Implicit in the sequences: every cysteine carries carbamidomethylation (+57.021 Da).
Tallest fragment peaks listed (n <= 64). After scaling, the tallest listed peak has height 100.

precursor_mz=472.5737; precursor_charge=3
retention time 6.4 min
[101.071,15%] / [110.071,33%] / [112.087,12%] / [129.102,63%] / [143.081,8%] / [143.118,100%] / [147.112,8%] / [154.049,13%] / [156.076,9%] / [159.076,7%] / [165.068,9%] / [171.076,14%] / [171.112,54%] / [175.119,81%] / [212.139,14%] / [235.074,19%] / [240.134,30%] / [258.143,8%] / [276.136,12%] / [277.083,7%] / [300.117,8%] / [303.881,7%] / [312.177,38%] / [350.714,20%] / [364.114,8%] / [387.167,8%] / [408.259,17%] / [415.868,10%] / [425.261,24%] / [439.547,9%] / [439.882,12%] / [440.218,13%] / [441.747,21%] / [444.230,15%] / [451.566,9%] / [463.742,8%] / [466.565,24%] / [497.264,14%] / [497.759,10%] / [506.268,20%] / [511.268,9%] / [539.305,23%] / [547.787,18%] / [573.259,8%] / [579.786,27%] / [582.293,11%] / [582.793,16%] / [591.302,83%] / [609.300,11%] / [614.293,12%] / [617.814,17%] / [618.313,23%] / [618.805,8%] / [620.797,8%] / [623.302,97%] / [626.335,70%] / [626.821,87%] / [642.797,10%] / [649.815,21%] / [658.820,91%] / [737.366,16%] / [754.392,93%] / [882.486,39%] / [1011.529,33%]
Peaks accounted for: 175.119: y1 +R, 312.177: y2 +H, 425.261: y3 +L, 539.305: y4 +N, 626.335: y5 +S, 754.392: y6 +Q, 882.486: y7 +K, 441.747: y7++, 1011.529: y8 +E, 506.268: y8++, 579.786: y9++ +M[Oxidation], 623.302: y10++ +S, 415.868: y10+++, 658.820: y11++ +A, 439.547: y11+++, 171.112: b2 +VA, 258.143: b3 +S, 737.366: y6-NH3, 497.264: y8-H2O++, 497.759: y8-NH3++, 547.787: y9-CH4SO++, 591.302: y10-CH4SO++, 614.293: y10-H2O++, 626.821: y11-CH4SO++, 649.815: y11-H2O++, 240.134: b3-H2O, 387.167: b4-H2O, 143.118: a2, 466.565: precursor-H2O+++, 159.076: internal-AS, 235.074: internal-SM[Oxidation], 277.083: internal-M[Oxidation]E, 364.114: internal-SM[Oxidation]E, 101.071: imm Q, 110.071: imm H, 112.087: imm R-NH3, 439.882: y11+++ iso1, 440.218: y11+++ iso2
First choice: VASM[Oxidation]EKQSNLHR
Estimated probability: 99%
Also possible: nothing close
PTMs: oxidation on M4 | Elemental formula: C57H98N20O20S | Calculated monoisotopic mass: 1414.6987 Da | Mass error: +0.4 ppm | Matched intensity: 78% | Cleavages seen: 11 of 11 | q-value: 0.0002 | Protein match: Dystrophin (DMD, P11532) | Protein's organism: Homo sapiens | Residues whose order the peaks leave open: none

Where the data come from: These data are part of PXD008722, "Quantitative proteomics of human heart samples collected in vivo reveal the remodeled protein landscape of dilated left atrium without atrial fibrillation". Source organism: Homo sapiens. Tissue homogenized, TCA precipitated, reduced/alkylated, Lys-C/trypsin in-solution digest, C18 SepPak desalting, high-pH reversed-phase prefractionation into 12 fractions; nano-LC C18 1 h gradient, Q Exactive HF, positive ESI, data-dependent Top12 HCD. Conditions of this sample: material: right atrium biopsy; clinical group: mitral valve regurgitation; fraction: 12. The enzyme used for digestion was trypsin. Frag. method: HCD.